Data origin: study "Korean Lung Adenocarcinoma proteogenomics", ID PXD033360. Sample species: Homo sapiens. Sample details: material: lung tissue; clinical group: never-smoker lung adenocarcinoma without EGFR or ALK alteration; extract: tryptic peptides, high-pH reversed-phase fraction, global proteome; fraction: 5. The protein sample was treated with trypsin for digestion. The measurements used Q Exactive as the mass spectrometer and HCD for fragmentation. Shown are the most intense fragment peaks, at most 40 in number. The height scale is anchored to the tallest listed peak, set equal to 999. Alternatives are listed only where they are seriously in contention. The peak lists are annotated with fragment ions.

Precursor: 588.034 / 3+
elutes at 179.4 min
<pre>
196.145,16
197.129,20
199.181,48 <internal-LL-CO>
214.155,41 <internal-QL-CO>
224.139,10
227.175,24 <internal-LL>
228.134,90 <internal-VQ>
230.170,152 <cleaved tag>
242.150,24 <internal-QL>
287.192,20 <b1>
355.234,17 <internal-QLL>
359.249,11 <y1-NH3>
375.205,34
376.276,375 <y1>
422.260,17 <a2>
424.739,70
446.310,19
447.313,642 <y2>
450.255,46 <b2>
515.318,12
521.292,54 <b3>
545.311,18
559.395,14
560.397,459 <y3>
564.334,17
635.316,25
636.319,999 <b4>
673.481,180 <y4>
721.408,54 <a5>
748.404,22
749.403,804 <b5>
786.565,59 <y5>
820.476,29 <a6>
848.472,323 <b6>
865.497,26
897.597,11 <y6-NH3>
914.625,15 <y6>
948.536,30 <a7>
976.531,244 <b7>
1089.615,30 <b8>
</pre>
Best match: [+229.1629]-GYADIVQLLLAK[+229.1629]
Posterior probability: 99%
Other candidates: none found
Formula: C77[13C]8H142N16[15N]2O21
Calculated mass: 1761.0806 Da
Protein match: Osteoclast-stimulating factor 1 (OSTF1, Q92882)
Protein's organism: Homo sapiens
Precursor neutral mass: 1761.080 Da